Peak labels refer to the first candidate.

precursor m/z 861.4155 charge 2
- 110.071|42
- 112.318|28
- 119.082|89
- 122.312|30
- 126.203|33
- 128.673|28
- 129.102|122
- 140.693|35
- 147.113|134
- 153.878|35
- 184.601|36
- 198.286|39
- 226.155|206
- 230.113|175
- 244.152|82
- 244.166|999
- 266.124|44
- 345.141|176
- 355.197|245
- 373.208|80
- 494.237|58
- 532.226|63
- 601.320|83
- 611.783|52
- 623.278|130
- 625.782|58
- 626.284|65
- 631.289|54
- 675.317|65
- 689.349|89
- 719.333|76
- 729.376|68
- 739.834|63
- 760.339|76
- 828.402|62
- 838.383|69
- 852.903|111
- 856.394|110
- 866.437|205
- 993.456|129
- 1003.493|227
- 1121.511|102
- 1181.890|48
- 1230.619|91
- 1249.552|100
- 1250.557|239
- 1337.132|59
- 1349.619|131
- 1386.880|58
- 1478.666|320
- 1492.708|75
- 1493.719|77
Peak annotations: 147.113 y1 +K | 244.166 y2 +P | 373.208 y3 +E | 601.320 y5 +EV | 729.376 y6 +Q | 866.437 y7 +H | 1003.493 y8 +H | 1230.619 y10 +NL | 689.349 y11^2+ +F | 1492.708 y12 +D | 230.113 b2 +TQ | 345.141 b3 +D | 719.333 b6 +FNL | 856.394 b7 +H | 993.456 b8 +H | 1121.511 b9 +Q | 1250.557 b10 +E | 625.782 b10^2+ | 1349.619 b11 +V | 675.317 b11^2+ | 1478.666 b12 +E | 739.834 b12^2+ | 129.102 y1-H2O | 226.155 y2-H2O | 355.197 y3-H2O | 838.383 b7-H2O | 828.402 a7 | 852.903 prec-NH3^2+ | 266.124 int HQ | 494.237 int HQEV | 532.226 int HHQE | 110.071 H immonium | 626.284 b10^2+ iso1 | 1493.719 y12 iso1
Interpretation: TQDFNLHHQEVEPK (confidence 99%)
Molecular formula: C75H112N22O25; Monoisotopic mass: 1720.8169 Da; Mass error: -0.3 ppm; Share of listed intensity explained: 83%; Observed mass: 1720.816 Da; Peptide ends: one end was not made by the enzyme; Residues the ladder does not order: T1-Q2, N5-L6

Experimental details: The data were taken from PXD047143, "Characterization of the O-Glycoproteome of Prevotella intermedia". Species sampled: Prevotella intermedia ATCC 25611 = DSM 20706. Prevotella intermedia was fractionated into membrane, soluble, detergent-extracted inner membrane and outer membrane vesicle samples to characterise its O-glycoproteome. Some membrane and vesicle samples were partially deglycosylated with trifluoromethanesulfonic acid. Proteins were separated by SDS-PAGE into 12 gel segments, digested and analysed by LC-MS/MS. Sample details: strain: ATCC 25611. Digestion: trypsin. Measured on Orbitrap Fusion Lumos.